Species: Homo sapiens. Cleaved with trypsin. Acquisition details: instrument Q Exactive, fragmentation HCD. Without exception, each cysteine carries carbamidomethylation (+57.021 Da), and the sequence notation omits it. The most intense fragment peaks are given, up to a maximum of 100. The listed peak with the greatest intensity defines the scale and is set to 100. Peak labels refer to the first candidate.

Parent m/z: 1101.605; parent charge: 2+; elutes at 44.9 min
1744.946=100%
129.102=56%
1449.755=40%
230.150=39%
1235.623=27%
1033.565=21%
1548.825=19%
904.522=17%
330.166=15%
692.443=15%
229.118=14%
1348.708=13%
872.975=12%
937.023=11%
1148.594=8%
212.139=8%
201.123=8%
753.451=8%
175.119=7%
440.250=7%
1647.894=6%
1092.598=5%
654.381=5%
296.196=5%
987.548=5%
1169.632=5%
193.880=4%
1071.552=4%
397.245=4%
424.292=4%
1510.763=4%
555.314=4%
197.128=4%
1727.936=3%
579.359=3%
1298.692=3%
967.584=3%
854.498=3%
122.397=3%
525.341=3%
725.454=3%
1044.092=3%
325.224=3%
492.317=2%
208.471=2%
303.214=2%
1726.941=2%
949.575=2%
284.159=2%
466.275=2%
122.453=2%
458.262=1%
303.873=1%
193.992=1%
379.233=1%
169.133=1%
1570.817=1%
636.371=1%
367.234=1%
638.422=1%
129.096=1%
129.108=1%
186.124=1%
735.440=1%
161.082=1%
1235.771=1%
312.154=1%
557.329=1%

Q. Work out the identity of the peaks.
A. 175.119 -> y1+, 303.214 -> y2+, 466.275 -> y3+, 579.359 -> y4+, 692.443 -> y5+, 904.522 -> y7+, 1033.565 -> y8+, 1148.594 -> y9+, 1235.623 -> y10+, 1348.708 -> y11+, 1449.755 -> y12+, 1548.825 -> y13+, 1647.894 -> y14+, 1744.946 -> y15+, 872.975 -> y15++, 937.023 -> y16++, 987.548 -> y17++, 1044.092 -> y18++, 229.118 -> b2+, 330.166 -> b3+, 458.262 -> b4+, 555.314 -> b5+, 654.381 -> b6+, 753.451 -> b7+, 854.498 -> b8+, 967.584 -> b9+, 1169.632 -> b11+, 1298.692 -> b12+, 1510.763 -> b14+, 1726.941 -> y15-H2O+, 312.154 -> b3-H2O+, 440.250 -> b4-H2O+, 636.371 -> b6-H2O+, 735.440 -> b7-H2O+, 949.575 -> b9-H2O+, 201.123 -> a2+, 725.454 -> a7+, 1092.598 -> precursor-H2O++, 169.133 -> int. PV-CO, 197.128 -> int. PV, 212.139 -> int. TK-H2O, 230.150 -> int. TK, 296.196 -> int. PVV, 325.224 -> int. KPV, 397.245 -> int. PVVT, 424.292 -> int. KPVV, 1727.936 -> y15-H2O+ isotope

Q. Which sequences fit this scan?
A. DLTKPVVTISDEPDILYKR, 99%

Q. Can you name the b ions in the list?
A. b2, b3, b4, b5, b6, b7, b8, b9, b11, b12 and b14.